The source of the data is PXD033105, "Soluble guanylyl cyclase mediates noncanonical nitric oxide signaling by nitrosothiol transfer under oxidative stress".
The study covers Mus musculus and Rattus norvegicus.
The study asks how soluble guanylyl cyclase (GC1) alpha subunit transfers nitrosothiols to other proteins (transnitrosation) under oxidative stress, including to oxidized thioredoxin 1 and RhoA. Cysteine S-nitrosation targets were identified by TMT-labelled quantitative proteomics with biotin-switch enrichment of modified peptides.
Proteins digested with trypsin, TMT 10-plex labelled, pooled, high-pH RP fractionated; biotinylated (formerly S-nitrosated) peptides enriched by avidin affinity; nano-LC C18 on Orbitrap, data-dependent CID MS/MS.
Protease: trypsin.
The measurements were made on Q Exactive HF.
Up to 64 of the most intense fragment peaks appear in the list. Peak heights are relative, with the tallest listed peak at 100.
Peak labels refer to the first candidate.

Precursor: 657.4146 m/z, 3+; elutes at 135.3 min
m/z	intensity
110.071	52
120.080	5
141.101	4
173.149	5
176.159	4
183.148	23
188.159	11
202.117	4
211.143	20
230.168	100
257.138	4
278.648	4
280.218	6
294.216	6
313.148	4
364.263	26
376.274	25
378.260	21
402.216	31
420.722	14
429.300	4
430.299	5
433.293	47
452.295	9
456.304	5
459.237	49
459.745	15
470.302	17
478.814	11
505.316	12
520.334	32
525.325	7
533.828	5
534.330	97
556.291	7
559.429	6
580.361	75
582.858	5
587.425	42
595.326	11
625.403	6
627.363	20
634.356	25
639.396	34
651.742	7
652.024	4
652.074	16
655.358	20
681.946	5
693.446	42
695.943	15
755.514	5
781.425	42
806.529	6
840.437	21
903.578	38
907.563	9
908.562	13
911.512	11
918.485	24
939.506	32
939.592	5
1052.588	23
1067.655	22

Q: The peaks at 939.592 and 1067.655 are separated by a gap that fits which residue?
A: Subtraction gives 128.063, which matches the residue mass of glutamine (Q) (128.059).

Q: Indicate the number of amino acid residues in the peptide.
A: The peptide has 12 residues.

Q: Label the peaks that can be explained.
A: y1 +K(tmt) = 376.27, y2 +G = 433.29, y3 +F = 580.36, y4 +L = 693.45, y5 +L = 806.53, y6 +P = 903.58, y6^2 = 452.30, b1 +(tmt)-K(tmt) = 587.43, b1^2 = 294.22, b3 +PA = 755.51, b3^2 = 378.26, b5 +PS = 939.59, b5^2 = 470.30, b6 +Q = 1067.66, b6^2 = 534.33, b7^2 +P = 582.86, b8^2 +L = 639.40, b9^2 +L = 695.94, b6-18^2 = 525.33, a1 = 559.43, prec-17^3 = 651.74, internal PL-28 = 183.15, internal PL = 211.14, internal PSQ = 313.15, Imm-F = 120.08, cleaved tag = 230.17

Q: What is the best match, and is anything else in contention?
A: (tmt)-K(tmt)PAPSQPLLFGK(tmt), probability 99%
Probably co-isolated: (tmt)-GDGPVQGVIHFEQK(tmt)/3 at m/z 657.03, with b2 = 402.22, b3 = 459.24, b4 = 556.29, b5 = 655.36, b7 = 840.44, b8 = 939.51, b9 = 1052.59